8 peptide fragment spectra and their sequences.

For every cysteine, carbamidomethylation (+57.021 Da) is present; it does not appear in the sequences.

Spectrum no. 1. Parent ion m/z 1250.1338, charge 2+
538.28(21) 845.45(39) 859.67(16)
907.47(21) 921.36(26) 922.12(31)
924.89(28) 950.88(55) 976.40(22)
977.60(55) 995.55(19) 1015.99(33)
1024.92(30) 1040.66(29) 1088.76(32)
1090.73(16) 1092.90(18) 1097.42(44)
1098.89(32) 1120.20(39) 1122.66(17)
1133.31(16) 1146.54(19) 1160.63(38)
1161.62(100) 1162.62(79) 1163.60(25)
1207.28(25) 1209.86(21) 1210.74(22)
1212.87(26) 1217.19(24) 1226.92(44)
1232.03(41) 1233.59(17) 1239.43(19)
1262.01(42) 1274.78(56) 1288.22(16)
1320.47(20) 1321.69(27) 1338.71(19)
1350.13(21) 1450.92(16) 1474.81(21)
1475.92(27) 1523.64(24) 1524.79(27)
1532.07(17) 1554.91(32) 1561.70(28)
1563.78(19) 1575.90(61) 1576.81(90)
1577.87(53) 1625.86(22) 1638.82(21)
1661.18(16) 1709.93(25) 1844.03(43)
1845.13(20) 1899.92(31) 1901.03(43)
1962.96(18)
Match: FASFFGPGITAEIGQGGPNLYEVK (90%)
Calculated monoisotopic mass: 2498.2482 Da | Mass error: +1.9 ppm | Protein: Thylakoid membrane protein slr0575 (KP509_36G020000, A0A8T2QA67) | Order not fixed by the main ion series: F1-S3, P7-I9, A11-E12, G14-Q15, G16-L20, Y21-K24
Matched peaks: 538.28 (y4), 976.40 (y9), 1161.62 (y11 +GQ), 1274.78 (y12 +I), 1474.81 (y14 +AE), 1575.90 (y15 +T), 922.12 (y18^2 +PGI), 1899.92 (y19 +G), 950.88 (y19^2), 1097.42 (y21^2 +FF), 1338.71 (b13), 1523.64 (b15 +GQ), 1563.78 (b16-NH3), 1162.62 (y11+i), 1524.79 (b15+i), 1901.03 (y19+i)

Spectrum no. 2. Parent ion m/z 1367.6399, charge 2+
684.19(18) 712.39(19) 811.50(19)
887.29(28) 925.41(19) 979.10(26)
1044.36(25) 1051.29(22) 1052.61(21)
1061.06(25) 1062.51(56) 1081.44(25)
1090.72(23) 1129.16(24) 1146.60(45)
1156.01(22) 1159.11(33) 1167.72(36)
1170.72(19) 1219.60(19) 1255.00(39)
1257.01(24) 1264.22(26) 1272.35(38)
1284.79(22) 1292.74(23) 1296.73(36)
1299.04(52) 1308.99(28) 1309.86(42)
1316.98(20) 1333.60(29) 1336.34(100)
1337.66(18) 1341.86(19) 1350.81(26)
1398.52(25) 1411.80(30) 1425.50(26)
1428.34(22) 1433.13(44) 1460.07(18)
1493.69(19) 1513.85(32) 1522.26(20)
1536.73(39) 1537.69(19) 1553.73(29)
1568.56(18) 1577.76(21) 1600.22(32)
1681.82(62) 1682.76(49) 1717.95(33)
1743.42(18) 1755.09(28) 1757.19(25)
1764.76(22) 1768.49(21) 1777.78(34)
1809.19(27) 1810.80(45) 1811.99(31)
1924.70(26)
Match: GVAQVIGGEIEGAQEEDDDNVLEGYK (90%)
Calculated monoisotopic mass: 2733.2617 Da | Mass error: +1.3 ppm | Protein: Uncharacterized protein (KP509_07G019100, A0A8T2UCG8) | Order not fixed by the main ion series: G1-E9, G12-A13, D18-K26
Matched peaks: 1052.61 (y9), 1167.72 (y10 +D), 1296.73 (y11 +E), 1425.50 (y12 +E), 1553.73 (y13 +Q), 1681.82 (y15 +GA), 1810.80 (y16 +E), 811.50 (b9), 1309.86 (b14), 1292.74 (b14-NH3), 1682.76 (y15+i), 1811.99 (y16+i)

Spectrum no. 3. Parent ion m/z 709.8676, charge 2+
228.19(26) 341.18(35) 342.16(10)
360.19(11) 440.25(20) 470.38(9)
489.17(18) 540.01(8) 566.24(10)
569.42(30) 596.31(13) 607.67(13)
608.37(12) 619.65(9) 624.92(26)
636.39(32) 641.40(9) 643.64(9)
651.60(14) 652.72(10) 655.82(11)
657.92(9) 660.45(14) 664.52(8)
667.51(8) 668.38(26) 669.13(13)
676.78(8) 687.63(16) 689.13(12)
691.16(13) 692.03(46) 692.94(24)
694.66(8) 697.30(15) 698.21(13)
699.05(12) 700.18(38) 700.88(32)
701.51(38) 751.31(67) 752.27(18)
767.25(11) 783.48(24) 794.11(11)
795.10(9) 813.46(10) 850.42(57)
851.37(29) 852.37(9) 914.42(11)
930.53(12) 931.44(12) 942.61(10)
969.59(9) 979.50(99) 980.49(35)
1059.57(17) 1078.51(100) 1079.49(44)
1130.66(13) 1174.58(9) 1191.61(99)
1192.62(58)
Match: VQIVEVDFEANR (99%)
Calculated monoisotopic mass: 1417.7201 Da | Mass error: +0.4 ppm | Protein: S1 motif domain-containing protein (KP509_32G048200, A0A8T2QT36) | Order not fixed by the main ion series: N11-R12
Matched peaks: 360.19 (y3 +ANR), 489.17 (y4 +E), 636.39 (y5 +F), 751.31 (y6 +D), 850.42 (y7 +V), 979.50 (y8 +E), 1078.51 (y9 +V), 540.01 (y9^2), 1191.61 (y10 +I), 596.31 (y10^2), 660.45 (y11^2 +Q), 228.19 (b2 +VQ), 341.18 (b3 +I), 440.25 (b4 +V), 569.42 (b5 +E), 668.38 (b6 +V), 783.48 (b7 +D), 930.53 (b8 +F), 1059.57 (b9 +E), 1130.66 (b10 +A), 1174.58 (y10-NH3), 700.88 (parent-H2O^2), 752.27 (y6+i), 851.37 (y7+i), 980.49 (y8+i), 1079.49 (y9+i), 1192.62 (y10+i)

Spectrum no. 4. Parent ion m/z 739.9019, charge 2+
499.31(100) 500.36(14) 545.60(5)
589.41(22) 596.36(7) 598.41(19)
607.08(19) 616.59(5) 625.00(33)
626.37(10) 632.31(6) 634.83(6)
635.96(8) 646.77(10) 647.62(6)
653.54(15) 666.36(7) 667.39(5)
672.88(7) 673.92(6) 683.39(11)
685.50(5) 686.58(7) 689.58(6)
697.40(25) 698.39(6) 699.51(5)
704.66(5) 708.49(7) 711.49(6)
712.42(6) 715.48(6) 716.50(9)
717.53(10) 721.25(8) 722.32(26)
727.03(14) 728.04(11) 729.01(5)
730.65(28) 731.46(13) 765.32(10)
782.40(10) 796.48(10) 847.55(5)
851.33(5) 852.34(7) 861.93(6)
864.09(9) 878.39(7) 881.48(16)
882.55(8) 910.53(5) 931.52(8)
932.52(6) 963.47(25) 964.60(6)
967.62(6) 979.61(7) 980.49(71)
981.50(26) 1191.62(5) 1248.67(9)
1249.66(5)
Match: ADDPLGNVVVPLNR (99%)
Calculated monoisotopic mass: 1477.7889 Da | Mass error: +0.2 ppm | Protein: C2 domain-containing protein (KP509_29G061200, A0A8T2R9Z0) | Order not fixed by the main ion series: A1-D3, P4-L5, P11-R14
Matched peaks: 499.31 (y4), 598.41 (y5 +V), 697.40 (y6 +V), 796.48 (y7 +V), 910.53 (y8 +N), 967.62 (y9 +G), 589.41 (y11^2 +PL), 683.39 (b7), 782.40 (b8 +V), 881.48 (b9 +V), 980.49 (b10 +V), 666.36 (b7-NH3), 765.32 (b8-NH3), 963.47 (b10-NH3), 500.36 (y4+i), 698.39 (y6+i), 882.55 (b9+i), 964.60 (b10-NH3+i), 981.50 (b10+i)

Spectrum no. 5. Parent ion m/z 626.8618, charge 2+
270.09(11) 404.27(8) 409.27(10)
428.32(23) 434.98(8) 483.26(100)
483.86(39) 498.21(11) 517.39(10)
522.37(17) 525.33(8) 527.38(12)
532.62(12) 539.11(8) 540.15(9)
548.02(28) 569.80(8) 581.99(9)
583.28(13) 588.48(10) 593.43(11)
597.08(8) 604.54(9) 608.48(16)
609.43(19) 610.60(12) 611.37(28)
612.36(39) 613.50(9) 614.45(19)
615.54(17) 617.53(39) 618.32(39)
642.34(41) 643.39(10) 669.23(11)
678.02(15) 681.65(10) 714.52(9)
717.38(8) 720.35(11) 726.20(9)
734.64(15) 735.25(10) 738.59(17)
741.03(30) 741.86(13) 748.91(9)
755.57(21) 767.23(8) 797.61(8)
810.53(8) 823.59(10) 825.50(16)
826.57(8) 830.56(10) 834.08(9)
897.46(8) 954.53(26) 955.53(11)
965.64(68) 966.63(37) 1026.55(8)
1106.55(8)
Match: ASEPLIDVPALK (99%)
Calculated monoisotopic mass: 1251.7075 Da | Mass error: +1.3 ppm | Protein: Glucose-6-phosphate isomerase (KP509_11G085000, A0A8T2TXF1) | Order not fixed by the main ion series: A1-S2, P9-L11
Matched peaks: 428.32 (y4), 527.38 (y5 +V), 642.34 (y6 +D), 755.57 (y7 +I), 434.98 (y8^2 +L), 965.64 (y9 +P), 483.26 (y9^2), 548.02 (y10^2 +E), 498.21 (b5), 611.37 (b6 +I), 825.50 (b8 +DV), 1106.55 (b11 +PAL), 270.09 (b3-H2O), 593.43 (b6-H2O), 617.53 (parent-H2O^2), 643.39 (y6+i), 826.57 (b8+i), 966.63 (y9+i)

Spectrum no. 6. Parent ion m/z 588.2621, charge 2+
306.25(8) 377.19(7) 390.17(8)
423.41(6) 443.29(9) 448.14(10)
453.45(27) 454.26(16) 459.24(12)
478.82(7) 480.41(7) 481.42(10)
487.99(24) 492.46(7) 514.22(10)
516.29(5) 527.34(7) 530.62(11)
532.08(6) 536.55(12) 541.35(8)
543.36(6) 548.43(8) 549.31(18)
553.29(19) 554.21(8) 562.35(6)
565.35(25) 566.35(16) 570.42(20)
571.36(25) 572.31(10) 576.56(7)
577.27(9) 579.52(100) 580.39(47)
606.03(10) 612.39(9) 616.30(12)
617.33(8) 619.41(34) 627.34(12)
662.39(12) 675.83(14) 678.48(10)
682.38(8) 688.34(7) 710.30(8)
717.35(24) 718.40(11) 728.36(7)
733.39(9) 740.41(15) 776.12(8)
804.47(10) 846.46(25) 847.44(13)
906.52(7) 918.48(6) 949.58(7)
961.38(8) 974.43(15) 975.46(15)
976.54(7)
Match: SNQETYFMR (99%)
Calculated monoisotopic mass: 1174.5077 Da | Mass error: +1.6 ppm | Protein: Lipoxygenase (KP509_04G085300, A0A8T2V210) | Order not fixed by the main ion series: S1-N2, Y6-F7, M8-R9
Matched peaks: 306.25 (y2 +MR), 616.30 (y4 +YF), 717.35 (y5 +T), 846.46 (y6 +E), 974.43 (y7 +Q), 487.99 (y7^2), 459.24 (b4), 543.36 (b5-NH3), 579.52 (parent-H2O^2), 718.40 (y5+i), 847.44 (y6+i)

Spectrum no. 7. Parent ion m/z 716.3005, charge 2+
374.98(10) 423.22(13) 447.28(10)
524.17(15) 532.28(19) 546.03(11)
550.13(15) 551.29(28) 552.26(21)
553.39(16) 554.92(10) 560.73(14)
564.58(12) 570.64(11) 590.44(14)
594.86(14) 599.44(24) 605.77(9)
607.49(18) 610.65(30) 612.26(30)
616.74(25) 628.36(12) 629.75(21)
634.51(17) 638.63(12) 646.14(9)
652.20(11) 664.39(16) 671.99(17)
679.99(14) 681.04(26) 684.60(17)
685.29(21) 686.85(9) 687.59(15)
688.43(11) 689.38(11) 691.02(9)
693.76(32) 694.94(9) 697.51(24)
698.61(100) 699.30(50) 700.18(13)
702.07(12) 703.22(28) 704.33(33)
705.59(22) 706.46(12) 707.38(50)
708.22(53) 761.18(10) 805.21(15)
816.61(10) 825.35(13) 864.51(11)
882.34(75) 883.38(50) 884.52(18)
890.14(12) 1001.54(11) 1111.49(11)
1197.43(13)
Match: FSSDLGDDATM[+15.9949]EK (99%)
Calculated monoisotopic mass: 1430.5871 Da | Mass error: -0.5 ppm | Protein: PsbP C-terminal domain-containing protein (KP509_35G021700, A0A8T2QFQ6) | Order not fixed by the main ion series: F1-S2, S3-L5, D7-A9, M11-K13
Matched peaks: 423.22 (y3 +M[+15.9949]EK), 524.17 (y4 +T), 825.35 (y7 +DDA), 882.34 (y8 +G), 1197.43 (y11 +SDL), 599.44 (y11^2), 550.13 (b5), 532.28 (b5-H2O), 704.33 (b7-H2O), 707.38 (parent-H2O^2), 708.22 (parent-NH3^2), 883.38 (y8+i)

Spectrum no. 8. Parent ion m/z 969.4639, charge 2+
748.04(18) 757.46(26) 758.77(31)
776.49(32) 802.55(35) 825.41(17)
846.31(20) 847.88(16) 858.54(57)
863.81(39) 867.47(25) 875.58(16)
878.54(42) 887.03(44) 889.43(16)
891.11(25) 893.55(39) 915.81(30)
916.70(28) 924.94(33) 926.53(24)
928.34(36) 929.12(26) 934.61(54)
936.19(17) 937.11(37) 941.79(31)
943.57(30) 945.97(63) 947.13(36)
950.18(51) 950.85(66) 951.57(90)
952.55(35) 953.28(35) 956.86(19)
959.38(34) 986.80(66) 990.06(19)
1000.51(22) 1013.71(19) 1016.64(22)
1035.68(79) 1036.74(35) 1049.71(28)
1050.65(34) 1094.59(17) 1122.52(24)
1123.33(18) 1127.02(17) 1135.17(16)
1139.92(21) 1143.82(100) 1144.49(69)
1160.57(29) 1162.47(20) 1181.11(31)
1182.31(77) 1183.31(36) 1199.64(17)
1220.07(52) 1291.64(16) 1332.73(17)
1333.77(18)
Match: VM[+15.9949]DADVTDSVIGEGCIIK (90%)
Calculated monoisotopic mass: 1936.9122 Da | Mass error: +0.6 ppm | Protein: Glucose-1-phosphate adenylyltransferase (KP509_23G080200, A0A8T2S420) | Order not fixed by the main ion series: V1-D8, I11-K18
Matched peaks: 863.81 (b8), 950.85 (b9 +S), 1049.71 (b10 +V)

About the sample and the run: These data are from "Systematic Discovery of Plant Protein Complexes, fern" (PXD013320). The origin of the sample is Ceratopteris richardii. Peptides were produced with trypsin as the protease. The mass spectrometer was Orbitrap Fusion. Fragment m/z values are accurate only to about 0.5.